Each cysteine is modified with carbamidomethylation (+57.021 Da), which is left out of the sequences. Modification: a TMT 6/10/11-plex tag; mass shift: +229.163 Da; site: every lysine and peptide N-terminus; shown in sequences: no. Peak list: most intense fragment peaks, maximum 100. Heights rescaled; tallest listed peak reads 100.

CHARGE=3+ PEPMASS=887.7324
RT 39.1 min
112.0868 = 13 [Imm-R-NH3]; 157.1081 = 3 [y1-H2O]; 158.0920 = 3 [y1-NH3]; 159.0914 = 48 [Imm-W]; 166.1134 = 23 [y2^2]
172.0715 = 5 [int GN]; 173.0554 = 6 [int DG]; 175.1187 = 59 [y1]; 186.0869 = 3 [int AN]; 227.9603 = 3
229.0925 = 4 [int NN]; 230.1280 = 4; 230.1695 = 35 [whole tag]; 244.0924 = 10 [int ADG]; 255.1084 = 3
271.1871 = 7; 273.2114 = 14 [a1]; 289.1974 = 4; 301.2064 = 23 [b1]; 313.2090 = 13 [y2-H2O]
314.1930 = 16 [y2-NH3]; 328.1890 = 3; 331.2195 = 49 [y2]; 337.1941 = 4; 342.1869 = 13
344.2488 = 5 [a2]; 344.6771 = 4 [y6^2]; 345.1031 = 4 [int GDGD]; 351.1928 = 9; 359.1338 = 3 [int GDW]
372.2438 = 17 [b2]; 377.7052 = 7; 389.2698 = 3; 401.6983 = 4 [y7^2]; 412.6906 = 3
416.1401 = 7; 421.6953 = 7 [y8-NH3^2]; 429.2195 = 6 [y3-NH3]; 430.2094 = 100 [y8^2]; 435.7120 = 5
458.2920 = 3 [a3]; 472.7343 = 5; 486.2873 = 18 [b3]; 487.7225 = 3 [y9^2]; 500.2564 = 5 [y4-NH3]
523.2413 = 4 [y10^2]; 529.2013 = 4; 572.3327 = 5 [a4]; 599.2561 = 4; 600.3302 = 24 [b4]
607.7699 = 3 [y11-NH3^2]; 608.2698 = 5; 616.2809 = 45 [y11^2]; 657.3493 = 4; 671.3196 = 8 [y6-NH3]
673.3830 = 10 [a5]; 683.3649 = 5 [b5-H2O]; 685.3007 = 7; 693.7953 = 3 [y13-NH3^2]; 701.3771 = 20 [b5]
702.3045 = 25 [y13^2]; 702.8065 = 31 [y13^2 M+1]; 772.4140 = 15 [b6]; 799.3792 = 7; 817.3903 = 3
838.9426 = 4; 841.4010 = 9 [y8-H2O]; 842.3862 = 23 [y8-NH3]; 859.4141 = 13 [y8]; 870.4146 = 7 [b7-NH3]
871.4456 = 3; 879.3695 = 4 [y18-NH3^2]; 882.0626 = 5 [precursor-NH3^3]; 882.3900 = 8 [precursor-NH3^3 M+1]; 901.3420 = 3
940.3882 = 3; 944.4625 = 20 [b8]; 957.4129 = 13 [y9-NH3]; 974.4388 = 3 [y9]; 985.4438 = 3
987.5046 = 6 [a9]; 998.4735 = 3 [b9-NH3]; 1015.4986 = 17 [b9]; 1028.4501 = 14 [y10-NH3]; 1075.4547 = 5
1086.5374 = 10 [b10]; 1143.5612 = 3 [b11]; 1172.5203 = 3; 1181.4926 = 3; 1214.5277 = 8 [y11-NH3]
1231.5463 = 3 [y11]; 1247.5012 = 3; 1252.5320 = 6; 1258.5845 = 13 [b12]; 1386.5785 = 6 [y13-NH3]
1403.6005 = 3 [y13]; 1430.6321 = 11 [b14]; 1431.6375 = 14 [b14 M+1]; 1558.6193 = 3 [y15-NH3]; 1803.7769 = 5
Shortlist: {"AANNTADGAAGDGDWADGNGNADRR": "99%"}
Mods: only the fixed ones
Theoretical neutral mass: 2660.1763 Da
Precursor neutral mass: 2660.175 Da
Stretches of unproven order: D7-G8, G13-D14, G20-D23

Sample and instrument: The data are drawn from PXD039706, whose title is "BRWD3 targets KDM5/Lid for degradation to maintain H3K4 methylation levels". Sample organism: Drosophila melanogaster. The sample: material: embryos; time: 18-24 h after egg laying; extract: anti-HA immunoprecipitation; mixed conditions: BRWD3-HA IP and Oregon-R control IP, 3 replicates each. Digestion protease: trypsin. Peptides were fragmented with HCD and the spectra were recorded on Orbitrap Fusion.